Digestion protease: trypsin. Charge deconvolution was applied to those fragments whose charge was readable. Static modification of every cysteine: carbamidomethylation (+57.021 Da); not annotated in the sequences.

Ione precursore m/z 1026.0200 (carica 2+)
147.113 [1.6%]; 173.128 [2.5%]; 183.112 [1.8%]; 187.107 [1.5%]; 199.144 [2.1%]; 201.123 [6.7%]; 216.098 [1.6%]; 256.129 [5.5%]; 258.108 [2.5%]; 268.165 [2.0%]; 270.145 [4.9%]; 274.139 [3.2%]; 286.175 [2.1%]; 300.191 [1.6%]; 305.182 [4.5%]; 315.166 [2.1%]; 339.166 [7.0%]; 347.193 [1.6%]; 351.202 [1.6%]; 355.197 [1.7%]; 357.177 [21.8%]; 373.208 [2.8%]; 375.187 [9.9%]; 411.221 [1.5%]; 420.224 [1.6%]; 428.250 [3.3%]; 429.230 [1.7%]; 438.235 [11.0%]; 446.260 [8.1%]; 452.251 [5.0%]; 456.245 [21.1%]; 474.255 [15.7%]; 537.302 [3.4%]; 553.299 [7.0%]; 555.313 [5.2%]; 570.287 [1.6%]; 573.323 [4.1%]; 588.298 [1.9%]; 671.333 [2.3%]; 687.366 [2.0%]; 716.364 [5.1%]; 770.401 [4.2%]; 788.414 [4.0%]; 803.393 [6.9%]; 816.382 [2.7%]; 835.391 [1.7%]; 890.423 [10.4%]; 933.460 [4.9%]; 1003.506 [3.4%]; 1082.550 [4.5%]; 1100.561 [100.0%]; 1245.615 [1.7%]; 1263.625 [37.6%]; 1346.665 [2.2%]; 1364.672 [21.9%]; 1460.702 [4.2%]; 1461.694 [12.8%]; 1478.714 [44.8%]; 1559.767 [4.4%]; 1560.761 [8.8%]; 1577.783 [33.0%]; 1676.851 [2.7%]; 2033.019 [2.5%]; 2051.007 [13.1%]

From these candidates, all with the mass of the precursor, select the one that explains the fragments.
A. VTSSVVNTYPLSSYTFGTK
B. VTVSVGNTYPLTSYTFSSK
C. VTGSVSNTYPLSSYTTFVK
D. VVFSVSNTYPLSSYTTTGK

A, sequence VTSSVVNTYPLSSYTFGTK. Matches (b and y ions) = 20 for A, 3 for B, 2 for C and 3 for D.

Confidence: firm, 99%
Marked peaks: {"147.113": "y1", "173.128": "a2", "183.112": "b2-18", "187.107": "internal-SV", "199.144": "internal-VV", "201.123": "b2", "216.098": "internal-NT", "256.129": "internal-SSV-18", "268.165": "internal-SVV-18", "270.145": "b3-18", "274.139": "internal-SSV", "286.175": "internal-SVV", "305.182": "y3", "315.166": "internal-VNT", "347.193": "a4", "357.177": "b4-18", "373.208": "internal-SSVV", "375.187": "b4", "446.260": "a5", "452.251": "y4", "456.245": "b5-18", "474.255": "b5", "553.299": "y5", "555.313": "b6-18", "573.323": "b6", "687.366": "b7", "716.364": "y6", "770.401": "b8-18", "788.414": "b8", "803.393": "y7", "890.423": "y8", "933.460": "b9-18", "1003.506": "y9", "1082.550": "y10-18", "1100.561": "y10", "1245.615": "y11-18", "1263.625": "y11", "1346.665": "y12-18", "1364.672": "y12", "1460.702": "y13-18", "1461.694": "y13-17", "1478.714": "y13", "1559.767": "y14-18", "1560.761": "y14-17", "1577.783": "y14", "1676.851": "y15"}